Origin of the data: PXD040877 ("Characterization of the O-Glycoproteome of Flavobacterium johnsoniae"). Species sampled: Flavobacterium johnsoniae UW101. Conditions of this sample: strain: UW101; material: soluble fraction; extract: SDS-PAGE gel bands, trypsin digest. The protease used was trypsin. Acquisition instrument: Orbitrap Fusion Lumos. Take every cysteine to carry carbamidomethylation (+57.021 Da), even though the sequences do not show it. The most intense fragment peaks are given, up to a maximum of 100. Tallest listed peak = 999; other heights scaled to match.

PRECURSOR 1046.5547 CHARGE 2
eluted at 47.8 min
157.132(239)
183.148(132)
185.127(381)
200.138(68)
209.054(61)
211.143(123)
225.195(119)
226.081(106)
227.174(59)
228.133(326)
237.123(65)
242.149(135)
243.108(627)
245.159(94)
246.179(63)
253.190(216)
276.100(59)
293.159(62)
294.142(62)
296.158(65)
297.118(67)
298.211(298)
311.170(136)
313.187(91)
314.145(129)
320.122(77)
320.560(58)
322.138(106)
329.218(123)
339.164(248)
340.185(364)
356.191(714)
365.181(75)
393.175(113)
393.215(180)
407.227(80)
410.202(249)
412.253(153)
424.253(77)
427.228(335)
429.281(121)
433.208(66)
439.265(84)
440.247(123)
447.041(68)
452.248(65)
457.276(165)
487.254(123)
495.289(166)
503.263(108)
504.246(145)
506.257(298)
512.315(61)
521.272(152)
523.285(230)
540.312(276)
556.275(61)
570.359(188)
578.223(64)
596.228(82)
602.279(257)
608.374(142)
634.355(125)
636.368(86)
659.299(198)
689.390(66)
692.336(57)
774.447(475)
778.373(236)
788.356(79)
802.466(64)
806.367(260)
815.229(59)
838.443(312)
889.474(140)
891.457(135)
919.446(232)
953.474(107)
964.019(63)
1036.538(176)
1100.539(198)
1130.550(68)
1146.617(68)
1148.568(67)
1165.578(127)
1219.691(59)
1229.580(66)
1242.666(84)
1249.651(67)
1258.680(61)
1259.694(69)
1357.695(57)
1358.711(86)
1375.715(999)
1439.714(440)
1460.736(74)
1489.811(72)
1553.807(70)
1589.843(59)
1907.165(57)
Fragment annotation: y2 +VK = 246.18, y3 +M[+15.9949] = 393.22, y4 +Q = 521.27, y5 +I = 634.36, y7 +GF = 838.44, y8 +D = 953.47, y9 +F = 1100.54, y10 +E = 1229.58, y12 +PL = 1439.71, b2 +AL = 185.13, b3 +I = 298.21, b4 +N = 412.25, b5 +Q = 540.31, y3-CH4SO = 329.22, y4-CH4SO = 457.28, y4-H2O = 503.26, y4-NH3 = 504.25, y5-CH4SO = 570.36, y7-CH4SO = 774.45, y8-CH4SO = 889.47, y9-CH4SO = 1036.54, y10-CH4SO = 1165.58, y12-CH4SO = 1375.72, b5-NH3 = 523.29, b6-NH3 = 636.37, a2 = 157.13, a5 = 512.32, int(FDG) = 320.12, int(PLE) = 340.19, int(INQ) = 356.19, int(DGFI) = 433.21, int(PLEF) = 487.25, int(PLEFD) = 602.28, int(PLEFDG) = 659.30
ID: ALINQLPLEFDGFIQM[+15.9949]VK
ID confidence: very high
PTMs: oxidation on M16
Backbone bonds with an ion: 13 of 17
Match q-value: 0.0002
Protein match: AsmA family protein (Fjoh_1716, A5FJ68)
Protein positions: 240-257